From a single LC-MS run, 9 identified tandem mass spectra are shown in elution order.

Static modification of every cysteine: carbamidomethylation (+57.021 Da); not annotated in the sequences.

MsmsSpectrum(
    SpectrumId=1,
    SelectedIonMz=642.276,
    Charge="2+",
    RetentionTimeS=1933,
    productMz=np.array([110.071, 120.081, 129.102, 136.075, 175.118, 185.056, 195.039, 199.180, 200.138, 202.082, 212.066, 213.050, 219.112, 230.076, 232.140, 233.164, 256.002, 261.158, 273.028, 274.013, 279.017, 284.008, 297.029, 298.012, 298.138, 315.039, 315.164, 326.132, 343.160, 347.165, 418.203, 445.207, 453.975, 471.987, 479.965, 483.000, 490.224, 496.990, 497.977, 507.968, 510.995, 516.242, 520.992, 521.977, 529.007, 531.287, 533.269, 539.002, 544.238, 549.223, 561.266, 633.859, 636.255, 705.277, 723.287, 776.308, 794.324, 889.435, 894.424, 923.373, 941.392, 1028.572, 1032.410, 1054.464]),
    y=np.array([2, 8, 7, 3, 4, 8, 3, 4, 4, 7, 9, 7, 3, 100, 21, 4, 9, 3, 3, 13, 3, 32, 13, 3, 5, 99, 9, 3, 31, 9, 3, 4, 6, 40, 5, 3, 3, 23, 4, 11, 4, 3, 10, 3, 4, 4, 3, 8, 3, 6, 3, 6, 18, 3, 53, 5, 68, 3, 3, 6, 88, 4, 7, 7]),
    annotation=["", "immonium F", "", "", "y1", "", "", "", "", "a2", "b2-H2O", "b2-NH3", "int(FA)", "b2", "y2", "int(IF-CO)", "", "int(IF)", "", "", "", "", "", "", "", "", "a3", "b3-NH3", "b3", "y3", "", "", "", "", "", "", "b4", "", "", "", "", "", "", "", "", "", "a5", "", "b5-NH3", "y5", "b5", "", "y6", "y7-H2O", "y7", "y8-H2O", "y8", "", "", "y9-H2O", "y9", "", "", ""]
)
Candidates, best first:
- DNIFASSSDDGR (prob. 99%)

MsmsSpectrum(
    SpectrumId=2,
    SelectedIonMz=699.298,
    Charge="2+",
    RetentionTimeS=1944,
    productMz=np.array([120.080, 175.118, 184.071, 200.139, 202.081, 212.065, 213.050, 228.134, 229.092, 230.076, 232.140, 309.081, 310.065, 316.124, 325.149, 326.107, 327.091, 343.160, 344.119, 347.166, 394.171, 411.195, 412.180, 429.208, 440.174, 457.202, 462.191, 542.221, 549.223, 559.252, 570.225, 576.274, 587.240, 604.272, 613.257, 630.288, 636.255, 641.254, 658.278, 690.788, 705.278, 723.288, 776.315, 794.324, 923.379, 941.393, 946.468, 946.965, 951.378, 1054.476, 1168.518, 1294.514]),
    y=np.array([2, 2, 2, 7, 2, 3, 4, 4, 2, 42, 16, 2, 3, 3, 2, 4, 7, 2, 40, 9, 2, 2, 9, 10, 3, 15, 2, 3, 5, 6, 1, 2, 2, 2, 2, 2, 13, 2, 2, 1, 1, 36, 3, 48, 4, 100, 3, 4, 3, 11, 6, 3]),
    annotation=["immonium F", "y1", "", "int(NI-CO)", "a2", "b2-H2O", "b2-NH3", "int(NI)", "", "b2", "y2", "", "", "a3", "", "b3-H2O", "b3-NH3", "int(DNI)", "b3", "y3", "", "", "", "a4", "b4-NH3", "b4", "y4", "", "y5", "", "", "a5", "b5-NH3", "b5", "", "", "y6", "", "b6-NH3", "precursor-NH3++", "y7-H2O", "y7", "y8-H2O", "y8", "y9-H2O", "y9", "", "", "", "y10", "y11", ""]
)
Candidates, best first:
- NDNIFASSSDDGR (prob. 99%)

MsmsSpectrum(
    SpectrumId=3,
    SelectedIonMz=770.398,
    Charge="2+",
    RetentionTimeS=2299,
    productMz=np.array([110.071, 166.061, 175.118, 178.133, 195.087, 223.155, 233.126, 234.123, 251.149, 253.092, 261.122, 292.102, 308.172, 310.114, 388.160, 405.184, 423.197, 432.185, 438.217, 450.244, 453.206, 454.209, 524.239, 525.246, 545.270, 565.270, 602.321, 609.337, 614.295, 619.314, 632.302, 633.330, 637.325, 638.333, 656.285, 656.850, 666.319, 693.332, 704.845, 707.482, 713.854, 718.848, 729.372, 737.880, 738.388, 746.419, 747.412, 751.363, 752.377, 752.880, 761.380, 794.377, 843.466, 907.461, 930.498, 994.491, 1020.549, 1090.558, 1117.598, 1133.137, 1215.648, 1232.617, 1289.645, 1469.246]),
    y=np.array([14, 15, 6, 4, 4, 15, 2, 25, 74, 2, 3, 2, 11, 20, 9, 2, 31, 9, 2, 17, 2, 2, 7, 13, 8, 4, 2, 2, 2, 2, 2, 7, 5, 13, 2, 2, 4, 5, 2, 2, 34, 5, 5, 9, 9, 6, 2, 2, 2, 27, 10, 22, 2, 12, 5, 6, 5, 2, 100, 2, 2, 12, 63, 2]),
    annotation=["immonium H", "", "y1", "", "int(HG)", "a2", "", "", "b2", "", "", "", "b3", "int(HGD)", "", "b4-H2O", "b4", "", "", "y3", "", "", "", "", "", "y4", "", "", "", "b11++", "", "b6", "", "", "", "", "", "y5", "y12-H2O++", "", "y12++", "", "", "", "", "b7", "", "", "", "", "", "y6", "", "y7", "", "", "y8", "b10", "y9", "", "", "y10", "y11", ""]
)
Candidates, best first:
- LHGDPLLTQDFQR (prob. 99%)

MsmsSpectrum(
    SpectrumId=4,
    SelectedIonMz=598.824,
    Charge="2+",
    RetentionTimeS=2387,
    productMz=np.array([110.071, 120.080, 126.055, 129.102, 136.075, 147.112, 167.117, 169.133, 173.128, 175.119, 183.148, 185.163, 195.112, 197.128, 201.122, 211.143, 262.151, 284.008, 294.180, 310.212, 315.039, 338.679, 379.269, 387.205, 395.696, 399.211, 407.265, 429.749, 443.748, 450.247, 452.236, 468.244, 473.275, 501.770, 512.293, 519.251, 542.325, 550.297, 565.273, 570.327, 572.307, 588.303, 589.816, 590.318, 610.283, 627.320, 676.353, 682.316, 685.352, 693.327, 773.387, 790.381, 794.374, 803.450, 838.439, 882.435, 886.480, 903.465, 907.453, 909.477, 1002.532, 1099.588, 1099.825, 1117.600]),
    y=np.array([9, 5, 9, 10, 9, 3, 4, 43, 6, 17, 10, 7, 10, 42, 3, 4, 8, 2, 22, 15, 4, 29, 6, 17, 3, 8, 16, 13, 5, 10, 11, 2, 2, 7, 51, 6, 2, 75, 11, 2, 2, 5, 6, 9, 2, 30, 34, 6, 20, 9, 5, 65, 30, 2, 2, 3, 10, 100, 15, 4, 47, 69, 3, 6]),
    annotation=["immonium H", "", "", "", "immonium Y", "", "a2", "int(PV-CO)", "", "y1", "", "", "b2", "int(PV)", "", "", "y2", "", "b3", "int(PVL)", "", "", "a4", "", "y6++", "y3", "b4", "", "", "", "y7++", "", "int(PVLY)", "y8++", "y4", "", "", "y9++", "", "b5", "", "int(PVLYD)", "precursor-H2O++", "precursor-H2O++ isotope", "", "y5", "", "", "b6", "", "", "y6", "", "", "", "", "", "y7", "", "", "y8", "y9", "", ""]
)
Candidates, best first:
- PPVLYDIHSR (prob. 99%)

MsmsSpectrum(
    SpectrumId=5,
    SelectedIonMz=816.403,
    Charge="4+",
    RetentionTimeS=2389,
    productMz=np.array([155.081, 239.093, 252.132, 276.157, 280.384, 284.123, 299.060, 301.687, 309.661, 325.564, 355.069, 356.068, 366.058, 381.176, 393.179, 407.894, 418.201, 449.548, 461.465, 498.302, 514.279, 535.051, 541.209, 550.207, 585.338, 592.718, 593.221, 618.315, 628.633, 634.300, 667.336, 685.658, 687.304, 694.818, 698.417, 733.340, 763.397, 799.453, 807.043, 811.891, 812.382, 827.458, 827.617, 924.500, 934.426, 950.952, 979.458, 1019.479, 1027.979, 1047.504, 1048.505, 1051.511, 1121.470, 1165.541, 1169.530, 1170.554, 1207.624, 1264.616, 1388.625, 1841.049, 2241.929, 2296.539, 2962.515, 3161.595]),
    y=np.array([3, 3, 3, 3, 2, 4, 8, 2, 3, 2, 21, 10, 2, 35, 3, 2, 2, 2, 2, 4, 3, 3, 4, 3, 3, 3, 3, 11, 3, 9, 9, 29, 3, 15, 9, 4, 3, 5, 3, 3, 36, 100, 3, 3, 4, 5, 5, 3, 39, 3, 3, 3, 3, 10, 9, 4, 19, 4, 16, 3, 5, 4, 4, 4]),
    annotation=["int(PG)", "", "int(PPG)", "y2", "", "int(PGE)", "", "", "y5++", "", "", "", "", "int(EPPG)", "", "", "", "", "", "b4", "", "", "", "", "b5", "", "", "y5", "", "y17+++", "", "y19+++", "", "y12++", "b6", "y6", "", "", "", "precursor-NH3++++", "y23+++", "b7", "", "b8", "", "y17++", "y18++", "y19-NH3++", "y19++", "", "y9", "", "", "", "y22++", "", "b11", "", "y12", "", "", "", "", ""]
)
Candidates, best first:
- RLLDSLEPPGEPGPSTNIPENDTVDGREEK picked at isotope +1 (prob. 90%)

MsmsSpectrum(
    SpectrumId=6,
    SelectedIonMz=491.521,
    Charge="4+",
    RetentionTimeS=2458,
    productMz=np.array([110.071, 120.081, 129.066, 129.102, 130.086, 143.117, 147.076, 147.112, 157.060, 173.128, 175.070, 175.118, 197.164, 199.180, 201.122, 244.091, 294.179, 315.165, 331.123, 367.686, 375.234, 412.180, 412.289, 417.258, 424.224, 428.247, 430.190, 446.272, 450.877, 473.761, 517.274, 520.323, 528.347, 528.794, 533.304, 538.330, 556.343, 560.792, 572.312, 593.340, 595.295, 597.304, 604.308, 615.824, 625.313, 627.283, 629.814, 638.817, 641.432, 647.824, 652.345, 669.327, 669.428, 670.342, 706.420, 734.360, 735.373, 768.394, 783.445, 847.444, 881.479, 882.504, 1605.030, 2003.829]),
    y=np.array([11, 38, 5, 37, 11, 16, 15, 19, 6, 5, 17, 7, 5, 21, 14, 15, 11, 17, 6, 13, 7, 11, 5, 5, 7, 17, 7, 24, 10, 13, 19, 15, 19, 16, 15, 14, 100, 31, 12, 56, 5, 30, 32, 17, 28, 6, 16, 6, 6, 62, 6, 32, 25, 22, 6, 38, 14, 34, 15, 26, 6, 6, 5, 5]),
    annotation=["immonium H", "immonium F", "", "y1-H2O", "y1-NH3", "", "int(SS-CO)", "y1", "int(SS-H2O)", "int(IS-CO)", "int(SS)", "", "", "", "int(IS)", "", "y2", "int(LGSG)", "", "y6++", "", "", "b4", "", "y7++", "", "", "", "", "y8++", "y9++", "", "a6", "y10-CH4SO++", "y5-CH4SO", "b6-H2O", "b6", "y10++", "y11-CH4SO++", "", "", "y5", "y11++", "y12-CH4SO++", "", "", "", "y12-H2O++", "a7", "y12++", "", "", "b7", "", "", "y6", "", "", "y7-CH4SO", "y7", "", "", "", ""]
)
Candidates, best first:
- KILGSGISSSSVLHGM(ox)VFK (prob. 99%)

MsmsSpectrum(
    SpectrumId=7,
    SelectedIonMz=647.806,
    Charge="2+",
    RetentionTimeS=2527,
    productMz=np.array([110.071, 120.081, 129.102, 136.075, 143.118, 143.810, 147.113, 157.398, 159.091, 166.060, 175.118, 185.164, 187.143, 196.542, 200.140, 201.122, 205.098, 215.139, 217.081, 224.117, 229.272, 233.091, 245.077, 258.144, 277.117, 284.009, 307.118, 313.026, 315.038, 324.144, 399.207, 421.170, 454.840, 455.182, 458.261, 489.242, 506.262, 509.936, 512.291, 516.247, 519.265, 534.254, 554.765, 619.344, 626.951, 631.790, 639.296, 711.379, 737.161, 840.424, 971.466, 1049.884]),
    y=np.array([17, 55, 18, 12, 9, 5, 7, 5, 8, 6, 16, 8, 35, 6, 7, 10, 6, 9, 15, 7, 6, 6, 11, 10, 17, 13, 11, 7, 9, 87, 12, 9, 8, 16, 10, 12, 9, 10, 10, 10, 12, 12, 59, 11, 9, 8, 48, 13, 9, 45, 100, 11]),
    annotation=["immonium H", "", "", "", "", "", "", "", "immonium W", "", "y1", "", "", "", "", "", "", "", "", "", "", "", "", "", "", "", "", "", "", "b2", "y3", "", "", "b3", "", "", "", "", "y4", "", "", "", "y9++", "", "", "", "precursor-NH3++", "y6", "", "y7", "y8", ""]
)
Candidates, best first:
- WHMEQAIHSR (prob. 99%)

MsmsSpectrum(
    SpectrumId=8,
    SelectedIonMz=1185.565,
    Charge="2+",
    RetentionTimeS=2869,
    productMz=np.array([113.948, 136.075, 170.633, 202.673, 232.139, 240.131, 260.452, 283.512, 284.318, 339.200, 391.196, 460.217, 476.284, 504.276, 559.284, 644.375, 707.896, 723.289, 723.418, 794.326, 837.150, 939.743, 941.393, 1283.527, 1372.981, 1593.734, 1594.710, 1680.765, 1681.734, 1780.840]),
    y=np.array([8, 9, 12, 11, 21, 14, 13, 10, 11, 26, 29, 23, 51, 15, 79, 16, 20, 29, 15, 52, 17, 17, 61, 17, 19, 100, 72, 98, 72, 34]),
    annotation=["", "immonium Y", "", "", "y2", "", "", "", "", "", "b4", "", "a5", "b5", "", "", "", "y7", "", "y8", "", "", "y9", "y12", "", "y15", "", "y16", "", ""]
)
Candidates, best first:
- AVYGLSVSPVNDNIFASSSDDGR (prob. 90%)

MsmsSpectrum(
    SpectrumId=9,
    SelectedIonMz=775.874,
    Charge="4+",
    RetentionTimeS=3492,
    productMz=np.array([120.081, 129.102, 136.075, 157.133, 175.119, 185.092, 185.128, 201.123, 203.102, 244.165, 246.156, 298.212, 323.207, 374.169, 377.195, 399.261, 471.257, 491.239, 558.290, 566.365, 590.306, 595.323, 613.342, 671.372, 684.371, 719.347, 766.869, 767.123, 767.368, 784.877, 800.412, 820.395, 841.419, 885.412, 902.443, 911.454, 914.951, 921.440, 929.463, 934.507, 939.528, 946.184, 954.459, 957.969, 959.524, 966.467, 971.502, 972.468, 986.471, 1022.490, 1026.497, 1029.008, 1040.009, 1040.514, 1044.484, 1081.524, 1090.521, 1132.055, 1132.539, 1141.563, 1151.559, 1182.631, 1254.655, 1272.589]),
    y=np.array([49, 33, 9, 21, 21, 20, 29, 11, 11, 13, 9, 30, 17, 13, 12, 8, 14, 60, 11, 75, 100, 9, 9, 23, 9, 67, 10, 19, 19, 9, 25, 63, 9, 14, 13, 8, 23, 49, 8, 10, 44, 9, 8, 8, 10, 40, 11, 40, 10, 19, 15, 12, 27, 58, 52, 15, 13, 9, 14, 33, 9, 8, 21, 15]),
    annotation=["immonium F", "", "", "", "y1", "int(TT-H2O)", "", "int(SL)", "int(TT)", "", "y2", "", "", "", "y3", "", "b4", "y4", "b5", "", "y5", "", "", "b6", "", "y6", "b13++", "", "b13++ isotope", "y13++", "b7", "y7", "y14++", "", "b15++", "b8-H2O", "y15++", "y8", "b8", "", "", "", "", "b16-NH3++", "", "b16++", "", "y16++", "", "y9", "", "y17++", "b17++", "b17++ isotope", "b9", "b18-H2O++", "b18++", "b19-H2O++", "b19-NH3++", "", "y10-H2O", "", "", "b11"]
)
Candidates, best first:
- KNLDSLEEDLDFLRDQFTTTEVNMAR (prob. 99%)

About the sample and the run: Sample source (organism): Homo sapiens. MS/MS fragmentation: HCD.